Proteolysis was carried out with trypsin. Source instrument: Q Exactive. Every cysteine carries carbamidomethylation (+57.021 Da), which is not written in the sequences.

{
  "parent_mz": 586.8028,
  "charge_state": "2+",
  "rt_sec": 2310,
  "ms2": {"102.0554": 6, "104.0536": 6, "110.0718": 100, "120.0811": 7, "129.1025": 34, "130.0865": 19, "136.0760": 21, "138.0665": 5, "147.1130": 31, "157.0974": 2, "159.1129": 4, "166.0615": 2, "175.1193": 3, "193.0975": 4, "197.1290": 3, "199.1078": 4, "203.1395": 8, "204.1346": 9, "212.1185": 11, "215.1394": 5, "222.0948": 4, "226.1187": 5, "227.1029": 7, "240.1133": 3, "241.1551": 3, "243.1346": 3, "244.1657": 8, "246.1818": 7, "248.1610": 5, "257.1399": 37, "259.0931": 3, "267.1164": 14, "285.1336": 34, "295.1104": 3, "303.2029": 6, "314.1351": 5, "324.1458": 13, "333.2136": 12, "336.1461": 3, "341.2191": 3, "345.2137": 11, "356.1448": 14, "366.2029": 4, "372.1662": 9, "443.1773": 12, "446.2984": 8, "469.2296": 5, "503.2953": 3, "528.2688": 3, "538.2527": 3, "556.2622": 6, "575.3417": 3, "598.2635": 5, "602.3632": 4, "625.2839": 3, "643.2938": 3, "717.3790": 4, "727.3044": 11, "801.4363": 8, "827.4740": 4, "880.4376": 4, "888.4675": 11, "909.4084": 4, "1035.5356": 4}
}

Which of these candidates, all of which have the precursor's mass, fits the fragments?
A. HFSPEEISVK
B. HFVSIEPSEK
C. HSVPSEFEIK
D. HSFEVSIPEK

A
Matched b and y fragment ions: 12 for A, 4 for B, 2 for C and 4 for D.

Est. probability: 0.99
Marked peaks:
147.1130	y1
246.1818	y2
333.2136	y3
446.2984	y4
575.3417	y5
801.4363	y7
888.4675	y8
1035.5356	y9
285.1336	b2
372.1662	b3
598.2635	b5
727.3044	b6
129.1025	y1-H2O
130.0865	y1-NH3
909.4084	b8-H2O
257.1399	a2
199.1078	int(PE-CO)
215.1394	int(EI-CO)
227.1029	int(PE)
243.1346	int(EI)
259.0931	int(EE)
314.1351	int(SPE)
356.1448	int(PEE)
443.1773	int(SPEE)
469.2296	int(PEEI)
556.2622	int(PEEIS)
102.0554	immonium E
110.0718	immonium H
120.0811	immonium F